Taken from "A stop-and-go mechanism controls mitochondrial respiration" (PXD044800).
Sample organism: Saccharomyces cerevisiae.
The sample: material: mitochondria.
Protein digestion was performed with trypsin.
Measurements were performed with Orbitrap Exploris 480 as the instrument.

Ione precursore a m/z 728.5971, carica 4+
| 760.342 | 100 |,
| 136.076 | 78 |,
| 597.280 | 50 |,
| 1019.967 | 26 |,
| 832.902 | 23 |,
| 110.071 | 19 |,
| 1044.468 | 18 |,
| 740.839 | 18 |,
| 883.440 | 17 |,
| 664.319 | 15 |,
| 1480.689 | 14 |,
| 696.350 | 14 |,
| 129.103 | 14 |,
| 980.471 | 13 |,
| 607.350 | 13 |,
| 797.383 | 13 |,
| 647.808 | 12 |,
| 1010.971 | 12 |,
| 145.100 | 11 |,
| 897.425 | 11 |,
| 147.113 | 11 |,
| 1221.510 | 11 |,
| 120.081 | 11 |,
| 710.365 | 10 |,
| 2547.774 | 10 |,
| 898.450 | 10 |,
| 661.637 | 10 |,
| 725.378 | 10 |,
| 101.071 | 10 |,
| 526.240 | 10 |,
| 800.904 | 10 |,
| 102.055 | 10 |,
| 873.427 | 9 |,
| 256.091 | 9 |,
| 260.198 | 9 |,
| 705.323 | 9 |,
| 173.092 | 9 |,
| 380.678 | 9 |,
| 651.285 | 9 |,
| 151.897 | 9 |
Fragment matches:
m/z 147.113: y1
m/z 260.198: y2
m/z 725.378: y6
m/z 897.425: y8
m/z 1044.468: y9
m/z 647.808: y11^2+
m/z 705.323: y12^2+
m/z 1480.689: y13
m/z 740.839: y13^2+
m/z 797.383: y14^2+
m/z 832.902: y15^2+
m/z 883.440: y16^2+
m/z 1019.967: y19^2+
m/z 526.240: b5
m/z 597.280: b6
m/z 760.342: b7
m/z 380.678: b7^2+
m/z 873.427: b8
m/z 129.103: y1-H2O
m/z 980.471: y9-CH4SO
m/z 800.904: y15-CH4SO^2+
m/z 1010.971: y19-H2O^2+
m/z 696.350: b7-CH4SO
m/z 173.092: internal TA
m/z 101.071: imm(Q)
m/z 102.055: imm(E)
m/z 110.071: imm(H)
m/z 136.076: imm(Y)
Top hit: HM(+15.99)GALAYIGSETAIADLHM(+15.99)GDSSYQLK, probability 99%
Mods: oxidation on M2 and oxidation on M19; Chemical formula: C125H195N33O43S2; Calculated monoisotopic mass: 2910.3528 Da; Mass error: +2.2 ppm; Organism: Saccharomyces cerevisiae; Precursor neutral mass: 2910.359 Da; Stretches of unproven order: H1-L5, G9-E11, L17-H18, G20-D21, S22-Q25